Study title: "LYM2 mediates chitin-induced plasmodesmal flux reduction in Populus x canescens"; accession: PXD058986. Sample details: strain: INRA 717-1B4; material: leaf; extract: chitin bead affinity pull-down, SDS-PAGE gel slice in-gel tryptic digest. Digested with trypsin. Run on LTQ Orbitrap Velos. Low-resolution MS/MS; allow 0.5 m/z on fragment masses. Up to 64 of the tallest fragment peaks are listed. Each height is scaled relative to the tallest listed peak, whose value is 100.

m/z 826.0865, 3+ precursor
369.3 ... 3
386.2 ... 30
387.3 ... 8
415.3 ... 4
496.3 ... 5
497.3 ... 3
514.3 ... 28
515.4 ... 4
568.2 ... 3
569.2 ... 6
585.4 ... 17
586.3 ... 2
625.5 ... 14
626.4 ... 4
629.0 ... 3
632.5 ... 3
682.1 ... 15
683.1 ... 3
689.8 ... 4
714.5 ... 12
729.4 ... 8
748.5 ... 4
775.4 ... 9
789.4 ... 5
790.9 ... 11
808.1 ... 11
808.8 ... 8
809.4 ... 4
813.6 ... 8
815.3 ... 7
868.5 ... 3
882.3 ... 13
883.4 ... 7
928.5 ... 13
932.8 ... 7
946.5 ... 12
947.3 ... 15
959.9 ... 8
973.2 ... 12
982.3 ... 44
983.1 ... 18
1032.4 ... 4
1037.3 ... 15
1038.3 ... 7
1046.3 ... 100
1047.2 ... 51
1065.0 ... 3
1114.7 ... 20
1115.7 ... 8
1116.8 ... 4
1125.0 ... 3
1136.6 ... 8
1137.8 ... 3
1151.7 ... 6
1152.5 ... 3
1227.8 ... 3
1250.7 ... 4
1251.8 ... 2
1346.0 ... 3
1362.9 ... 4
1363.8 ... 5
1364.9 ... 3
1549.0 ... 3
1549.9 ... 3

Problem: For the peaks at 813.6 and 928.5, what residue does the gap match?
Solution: Between the peaks lies a gap of 114.9, matching aspartate (D), for which the residue mass is 115.0.

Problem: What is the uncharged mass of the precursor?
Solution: In daltons, 2475.238, from (m/z − 1.00728) × 3.

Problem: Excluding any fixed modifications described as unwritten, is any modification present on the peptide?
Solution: Modifications to report: none.

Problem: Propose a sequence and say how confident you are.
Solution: IVATHTDSPDVLIWDVEAQPNR (confidence 0.99)

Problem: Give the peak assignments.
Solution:
369.3: y3-NH3
386.2: y3
387.3: y3 M+1
496.3: y4-H2O
514.3: y4
515.4: y4 M+1
569.2: b11++
585.4: y5
586.3: y5 M+1
625.5: b12++
682.1: b13++
714.5: y6
775.4: b14++
813.6: y7
882.3: b16++
928.5: y8
946.5: b17++
973.2: b18-H2O++
982.3: b18++
1046.3: b19++
1114.7: y9
1115.7: y9 M+1
1136.6: b11
1151.7: b21++
1227.8: y10
1362.9: b13
1549.0: b14
1549.9: b14 M+1

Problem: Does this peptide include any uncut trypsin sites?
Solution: Missed cleavages: none.

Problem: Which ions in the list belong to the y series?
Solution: y3, y4, y5, y6, y7, y8, y9 and y10.